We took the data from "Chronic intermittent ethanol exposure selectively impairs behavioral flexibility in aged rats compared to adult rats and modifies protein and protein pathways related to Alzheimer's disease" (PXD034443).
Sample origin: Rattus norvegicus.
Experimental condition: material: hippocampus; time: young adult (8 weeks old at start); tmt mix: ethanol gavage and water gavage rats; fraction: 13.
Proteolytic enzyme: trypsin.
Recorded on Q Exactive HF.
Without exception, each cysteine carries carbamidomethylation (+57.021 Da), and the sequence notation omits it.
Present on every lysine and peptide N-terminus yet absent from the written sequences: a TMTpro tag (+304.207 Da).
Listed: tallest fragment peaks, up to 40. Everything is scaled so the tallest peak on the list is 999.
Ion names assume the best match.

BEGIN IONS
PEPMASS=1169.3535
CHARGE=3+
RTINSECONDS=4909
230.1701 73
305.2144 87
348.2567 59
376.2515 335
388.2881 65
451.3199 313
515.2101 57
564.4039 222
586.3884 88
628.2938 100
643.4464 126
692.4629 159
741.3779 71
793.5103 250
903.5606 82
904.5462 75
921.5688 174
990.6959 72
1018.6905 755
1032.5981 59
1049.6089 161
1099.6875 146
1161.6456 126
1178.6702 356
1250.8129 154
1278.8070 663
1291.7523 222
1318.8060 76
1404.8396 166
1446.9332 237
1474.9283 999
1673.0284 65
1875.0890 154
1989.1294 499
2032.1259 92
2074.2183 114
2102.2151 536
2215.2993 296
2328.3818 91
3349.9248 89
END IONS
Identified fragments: 1474.9283 b8, 1018.6905 b4, 1278.8070 b6, 2102.2151 b14, 1989.1294 b13, 1178.6702 y7, 376.2515 b1, 451.3199 y1, 2215.2993 b15, 793.5103 y4, 1446.9332 a8, 564.4039 y2, 1291.7523 y8, 921.5688 y5, 1404.8396 y9, 692.4629 y3, 1875.0890 b12, 1250.8129 a6, 1161.6456 y7-NH3, 643.4464 internal PLK, 2074.2183 a14, 628.2938 internal PTSDNI, 2032.1259 y15, 2328.3818 b16, 586.3884 b3, 305.2144 whole tag, 903.5606 y5-H2O, 904.5462 y5-NH3, 990.6959 a4, 1673.0284 b10, 348.2567 a1, 1032.5981 y6-H2O, 515.2101 internal PTSDN
Best candidate: APLKPYPVPTSDNILIQEQTQLK (99%)
PTMs: only the fixed ones
Calculated monoisotopic mass: 3505.0377 Da
Precursor mass error: +0.3 ppm
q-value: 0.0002
From protein: Isoleucine--tRNA ligase, cytoplasmic (Iars1, F1LS86)
Protein positions: 1039-1061
Species: Rattus norvegicus
Residues whose order the peaks leave open: P2-L3, P5-Y6, P7-V8, P9-T10, S11-D12, Q17-E18